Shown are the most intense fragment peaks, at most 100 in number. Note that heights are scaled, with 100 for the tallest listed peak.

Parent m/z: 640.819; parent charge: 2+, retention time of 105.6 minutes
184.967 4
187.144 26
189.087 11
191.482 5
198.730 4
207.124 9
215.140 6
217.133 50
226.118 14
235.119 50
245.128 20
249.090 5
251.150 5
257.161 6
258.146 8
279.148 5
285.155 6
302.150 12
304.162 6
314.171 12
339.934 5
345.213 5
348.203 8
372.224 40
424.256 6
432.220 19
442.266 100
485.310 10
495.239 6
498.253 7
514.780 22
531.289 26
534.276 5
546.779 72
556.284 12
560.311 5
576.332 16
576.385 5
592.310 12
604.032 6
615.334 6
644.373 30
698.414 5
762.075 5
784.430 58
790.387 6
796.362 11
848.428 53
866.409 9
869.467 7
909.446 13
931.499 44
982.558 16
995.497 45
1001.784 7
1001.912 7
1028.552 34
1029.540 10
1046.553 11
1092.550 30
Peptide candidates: {"STPFGM[Oxidation]LVQER": 0.99}
Modifications: oxidation on M6 | Chemical formula: C55H89N15O18S | Share of listed intensity explained: 45% | Bond coverage: 7 of 10 | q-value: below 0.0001 | Source protein: Bifunctional purine biosynthesis protein PurH (purH, Q8KFK6) | Residues: 375-385 | Species: Chlorobaculum tepidum | Observed mass: 1279.623 Da
Annotation: 189.087 (b2), 258.146 (a3), 302.150 (PFG internal), 304.162 (y2), 432.220 (y3), 498.253 (y8++), 514.780 (y9-CH4SO++), 531.289 (y4), 546.779 (y9++), 644.373 (y5), 784.430 (y7-CH4SO), 848.428 (y7), 931.499 (y8-CH4SO), 995.497 (y8), 1028.552 (y9-CH4SO), 1092.550 (y9)

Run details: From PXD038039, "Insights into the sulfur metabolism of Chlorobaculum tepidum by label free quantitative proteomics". Organism of origin: Chlorobaculum tepidum TLS. Digestion: trypsin. Fragment ions were generated by HCD.